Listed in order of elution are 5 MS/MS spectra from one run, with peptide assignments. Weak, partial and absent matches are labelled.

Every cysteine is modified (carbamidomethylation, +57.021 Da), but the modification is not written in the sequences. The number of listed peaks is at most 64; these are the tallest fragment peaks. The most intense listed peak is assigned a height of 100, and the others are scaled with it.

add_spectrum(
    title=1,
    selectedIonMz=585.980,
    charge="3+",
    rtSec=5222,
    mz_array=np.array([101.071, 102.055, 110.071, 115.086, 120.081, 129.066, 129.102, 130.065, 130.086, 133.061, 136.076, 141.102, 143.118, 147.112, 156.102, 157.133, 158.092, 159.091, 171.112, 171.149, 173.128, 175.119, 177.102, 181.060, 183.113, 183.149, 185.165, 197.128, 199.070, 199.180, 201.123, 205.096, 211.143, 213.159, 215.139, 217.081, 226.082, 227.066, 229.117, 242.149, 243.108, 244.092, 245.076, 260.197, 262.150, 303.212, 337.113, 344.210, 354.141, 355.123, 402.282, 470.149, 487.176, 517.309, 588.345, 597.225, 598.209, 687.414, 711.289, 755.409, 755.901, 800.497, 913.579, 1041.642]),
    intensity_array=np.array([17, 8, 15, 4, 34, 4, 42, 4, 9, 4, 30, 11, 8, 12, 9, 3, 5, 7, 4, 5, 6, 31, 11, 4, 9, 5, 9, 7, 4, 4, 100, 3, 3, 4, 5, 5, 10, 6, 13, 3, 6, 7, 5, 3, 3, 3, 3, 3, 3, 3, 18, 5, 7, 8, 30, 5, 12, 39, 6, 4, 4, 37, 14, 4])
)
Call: DIQDENQLLVADVKR
Posterior probability: 99%
Modifications: none
Ions assigned: 201.123 = a2 | 687.414 = y6 | 800.497 = y7 | 175.119 = y1 | 588.345 = y5 | 402.282 = y3 | 101.071 = Q immonium | 913.579 = y8 | 229.117 = b2 | 185.165 = internal LV-CO | 517.309 = y4 | 102.055 = E immonium | 143.118 = internal VA-CO | 244.092 = internal QD | 487.176 = internal QDEN | 227.066 = internal DE-H2O | 243.108 = internal NQ | 245.076 = internal DE | 217.081 = internal DE-CO | 158.092 = y1-NH3 | 171.112 = internal VA | 213.159 = internal LV | 755.901 = y13-NH3++ | 755.409 = y13-H2O++ | 1041.642 = y9 | 344.210 = y6++ | 242.149 = internal IQ | 303.212 = y2

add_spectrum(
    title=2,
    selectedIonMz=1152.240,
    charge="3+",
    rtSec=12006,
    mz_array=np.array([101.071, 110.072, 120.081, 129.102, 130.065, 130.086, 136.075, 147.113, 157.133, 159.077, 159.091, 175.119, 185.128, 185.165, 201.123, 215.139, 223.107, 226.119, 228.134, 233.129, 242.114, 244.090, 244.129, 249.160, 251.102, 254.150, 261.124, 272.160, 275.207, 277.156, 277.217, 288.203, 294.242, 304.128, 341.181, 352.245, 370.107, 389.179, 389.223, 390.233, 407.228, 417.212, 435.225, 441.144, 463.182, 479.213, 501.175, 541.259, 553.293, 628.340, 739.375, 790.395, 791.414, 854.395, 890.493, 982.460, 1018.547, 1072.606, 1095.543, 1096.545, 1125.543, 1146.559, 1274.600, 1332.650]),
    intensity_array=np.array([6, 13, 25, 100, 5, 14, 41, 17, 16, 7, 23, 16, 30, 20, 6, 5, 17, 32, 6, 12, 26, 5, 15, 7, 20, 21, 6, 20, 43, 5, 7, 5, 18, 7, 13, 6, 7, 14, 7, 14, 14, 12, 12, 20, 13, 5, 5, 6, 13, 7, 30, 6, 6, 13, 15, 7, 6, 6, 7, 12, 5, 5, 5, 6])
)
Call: LASYLDKVQALEEANN(deam)DLENKIQDWYDKK
Posterior probability: 40%
Other possibilities: LASYLDKVQALEEAN(deam)NDLENKIQDWYDKK, probability 35%; LASYLDKVQALEEANNDLEN(deam)KIQDWYDKK, probability 15%
These differ only in where the modification sits.
Ions assigned (best match): 129.102 = y1-H2O | 275.207 = y2 | 136.075 = Y immonium | 185.128 = b2 | 739.375 = y5 | 159.091 = W immonium | 254.150 = b3-H2O | 251.102 = internal SY | 272.160 = b3 | 223.107 = internal SY-CO | 147.113 = y1 | 157.133 = a2 | 890.493 = b8 | 244.129 = internal DK | 130.086 = y1-NH3 | 390.233 = y3 | 407.228 = a4 | 553.293 = y4 | 854.395 = y6 | 417.212 = b4-H2O | 435.225 = b4 | 982.460 = y7 | 1095.543 = y8 | 159.077 = internal AS | 228.134 = internal VQ | 791.414 = b7 | 101.071 = Q immonium | 1018.547 = b9 | 1332.650 = y22++ | 790.395 = y12++ | 1146.559 = p-NH3+++ | 244.090 = internal EN | 277.156 = y4++ | 1274.600 = y21-NH3++ | 479.213 = internal SYLD

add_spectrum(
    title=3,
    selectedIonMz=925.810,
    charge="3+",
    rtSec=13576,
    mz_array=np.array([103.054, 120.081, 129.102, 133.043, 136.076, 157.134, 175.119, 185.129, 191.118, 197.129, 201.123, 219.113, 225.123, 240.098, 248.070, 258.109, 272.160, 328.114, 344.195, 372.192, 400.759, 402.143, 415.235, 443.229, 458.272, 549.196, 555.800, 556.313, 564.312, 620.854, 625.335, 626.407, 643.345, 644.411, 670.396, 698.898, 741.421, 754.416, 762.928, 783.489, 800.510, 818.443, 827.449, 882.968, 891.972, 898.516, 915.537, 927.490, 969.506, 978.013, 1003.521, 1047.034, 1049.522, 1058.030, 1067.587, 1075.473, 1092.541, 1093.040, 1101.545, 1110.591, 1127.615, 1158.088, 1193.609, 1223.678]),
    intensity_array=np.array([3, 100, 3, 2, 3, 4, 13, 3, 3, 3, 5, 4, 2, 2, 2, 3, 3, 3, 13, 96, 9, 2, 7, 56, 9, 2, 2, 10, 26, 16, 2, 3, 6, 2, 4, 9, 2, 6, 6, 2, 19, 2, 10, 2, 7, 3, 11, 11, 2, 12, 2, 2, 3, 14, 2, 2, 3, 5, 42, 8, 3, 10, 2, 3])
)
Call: QLFALSCTAEEQGVLPDDLSGVIRR with an M+1 precursor
Posterior probability: 70%
Other possibilities: Q(deam)LFALSCTAEEQGVLPDDLSGVIRR, probability 20%
The 1 Da shift has two readings: isotope or deamidation.
Ions assigned (best match): 120.081 = F immonium | 372.192 = b3-NH3 | 443.229 = b4-NH3 | 1101.545 = y20++ | 564.312 = y10++ | 800.510 = y7 | 620.854 = y11++ | 1058.030 = y19++ | 175.119 = y1 | 978.013 = y18++ | 915.537 = y8 | 927.490 = y17++ | 556.313 = b5-NH3 | 827.449 = y15++ | 1158.088 = y21++ | 698.898 = y13++ | 400.759 = y7++ | 458.272 = y8++ | 1110.591 = y10-NH3 | 891.972 = y16++ | 643.345 = b6-NH3 | 754.416 = y14-NH3++ | 762.928 = y14++ | 1093.040 = y20-NH3++ | 201.123 = internal LS | 219.113 = internal FA | 157.134 = internal AL-CO | 1092.541 = y20-H2O++ | 1049.522 = y19-NH3++ | 272.160 = internal ALS | 898.516 = y8-NH3 | 1223.678 = y11-NH3 | 1127.615 = y10 | 191.118 = internal FA-CO | 328.114 = internal PDD | 258.109 = internal EQ | 185.129 = internal AL | 818.443 = y15-H2O++ | 783.489 = y7-NH3 | 969.506 = y18-NH3++ | 248.070 = internal SC | 225.123 = b2-NH3 | 882.968 = y16-H2O++ | 240.098 = internal EQ-H2O | 133.043 = C(cam) immonium | 1193.609 = y22++ | 555.800 = y10-NH3++

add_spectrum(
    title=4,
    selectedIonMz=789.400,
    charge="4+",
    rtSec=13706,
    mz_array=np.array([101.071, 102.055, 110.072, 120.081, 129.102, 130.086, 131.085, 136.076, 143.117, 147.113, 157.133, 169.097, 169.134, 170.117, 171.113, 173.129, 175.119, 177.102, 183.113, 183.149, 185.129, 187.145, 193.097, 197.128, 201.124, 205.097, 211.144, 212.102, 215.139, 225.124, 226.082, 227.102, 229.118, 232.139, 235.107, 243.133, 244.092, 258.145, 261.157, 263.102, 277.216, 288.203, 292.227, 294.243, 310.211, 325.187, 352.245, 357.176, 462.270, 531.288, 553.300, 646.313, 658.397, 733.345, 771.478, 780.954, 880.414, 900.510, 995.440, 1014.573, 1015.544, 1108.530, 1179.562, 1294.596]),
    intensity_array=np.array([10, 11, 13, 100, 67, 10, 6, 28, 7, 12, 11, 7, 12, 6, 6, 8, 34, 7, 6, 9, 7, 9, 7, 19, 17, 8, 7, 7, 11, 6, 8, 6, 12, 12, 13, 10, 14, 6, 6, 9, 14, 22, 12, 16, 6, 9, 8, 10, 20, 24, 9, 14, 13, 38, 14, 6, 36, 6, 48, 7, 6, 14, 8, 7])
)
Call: GYKIPVIENLGATLDQFDAIDFSDNEIR with an M+1 precursor
Posterior probability: 90%
Modifications: none
Ions assigned: 120.081 = F immonium | 995.440 = y8 | 733.345 = y6 | 880.414 = y7 | 175.119 = y1 | 136.076 = Y immonium | 531.288 = y4 | 288.203 = y2 | 462.270 = b4 | 197.128 = internal PV | 201.124 = internal LD-CO | 771.478 = b7 | 244.092 = internal EN | 646.313 = y5 | 1108.530 = y9 | 658.397 = b6 | 235.107 = internal FS | 169.134 = internal PV-CO | 229.118 = internal LD | 215.139 = internal TL | 102.055 = E immonium | 157.133 = internal AI-CO | 357.176 = internal IEN | 243.133 = internal IE | 101.071 = Q immonium | 553.300 = internal PVIEN | 183.149 = internal IP-CO | 263.102 = internal FD | 187.145 = internal TL-CO | 226.082 = internal EN-H2O | 1179.562 = y10 | 1294.596 = y11 | 1014.573 = b9 | 143.117 = internal LG-CO | 193.097 = a2 | 185.129 = internal AI | 211.144 = internal IP | 900.510 = b8 | 225.124 = internal IE-H2O | 310.211 = internal IPV | 171.113 = internal LG

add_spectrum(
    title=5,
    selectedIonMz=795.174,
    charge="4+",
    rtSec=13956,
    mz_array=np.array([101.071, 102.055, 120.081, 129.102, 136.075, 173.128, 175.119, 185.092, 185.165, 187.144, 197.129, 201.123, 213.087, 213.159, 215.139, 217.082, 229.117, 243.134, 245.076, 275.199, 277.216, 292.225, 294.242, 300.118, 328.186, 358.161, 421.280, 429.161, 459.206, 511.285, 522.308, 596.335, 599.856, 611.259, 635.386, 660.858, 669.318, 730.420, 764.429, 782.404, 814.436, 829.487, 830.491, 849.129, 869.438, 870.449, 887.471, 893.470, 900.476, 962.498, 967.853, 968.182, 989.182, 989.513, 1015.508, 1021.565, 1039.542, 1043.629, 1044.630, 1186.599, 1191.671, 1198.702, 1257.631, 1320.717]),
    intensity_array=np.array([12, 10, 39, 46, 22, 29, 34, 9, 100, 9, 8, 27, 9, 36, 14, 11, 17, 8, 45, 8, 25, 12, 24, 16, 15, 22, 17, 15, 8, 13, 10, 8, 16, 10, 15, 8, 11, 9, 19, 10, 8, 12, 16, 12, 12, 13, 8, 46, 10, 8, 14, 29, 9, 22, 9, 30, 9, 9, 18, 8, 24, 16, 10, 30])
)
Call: VLDELTLARTDLEM(ox)QIEGLKEELAYLR
Posterior probability: 90%
Modifications: oxidation on M14
Ions assigned: 185.165 = a2 | 893.470 = y7 | 213.159 = b2 | 175.119 = y1 | 1021.565 = y8 | 1320.717 = y11 | 1191.671 = y10 | 136.075 = Y immonium | 358.161 = internal LDE | 989.513 = y25+++ isotope | 764.429 = y6 | 328.186 = b3 | 635.386 = y5 | 511.285 = y8++ | 101.071 = Q immonium | 522.308 = y4 | 102.055 = E immonium | 989.182 = y25+++ | 596.335 = y10++ | 459.206 = internal DELT | 660.858 = y11++

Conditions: The sample comes from Homo sapiens. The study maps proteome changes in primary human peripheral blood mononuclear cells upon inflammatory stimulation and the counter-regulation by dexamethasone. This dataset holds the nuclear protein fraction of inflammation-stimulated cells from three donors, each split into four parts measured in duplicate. Experimental condition: material: peripheral blood mononuclear cells; treatment: inflammatory stimulation; extract: nuclear proteins; method: Q Exactive LC-MS/MS. Enzyme: trypsin. How were the ions fragmented? By HCD.